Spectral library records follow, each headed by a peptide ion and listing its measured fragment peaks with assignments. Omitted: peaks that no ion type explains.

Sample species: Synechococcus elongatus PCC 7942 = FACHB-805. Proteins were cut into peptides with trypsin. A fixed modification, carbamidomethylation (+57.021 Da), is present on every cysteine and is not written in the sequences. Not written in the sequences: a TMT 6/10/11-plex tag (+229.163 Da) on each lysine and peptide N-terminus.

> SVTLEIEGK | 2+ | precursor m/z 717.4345
(1117.666,578) "y8"
(1018.598,1452) "y7"
(1001.574,1109) "b7"
(917.551,836) "y6"
(872.529,1064) "b6"
(804.467,1031) "y5"
(786.456,244) "y5-H2O"
(759.445,3079) "b5"
(731.452,571) "a5"
(708.430,713) "precursor-H2O++"
(675.424,1564) "y4"
(630.403,1059) "b4"
(602.406,395) "a4"
(562.340,1712) "y3"
(517.318,1888) "b3"
(489.324,313) "a3"
(433.297,2679) "y2"
(416.270,1426) "b2"
(398.260,260) "b2-H2O"
(388.276,815) "a2"
(376.276,2071) "y1"
(317.202,2252) "b1"
(289.208,644) "a1"
(230.170,9999) "tag ion"
Reliability: very strong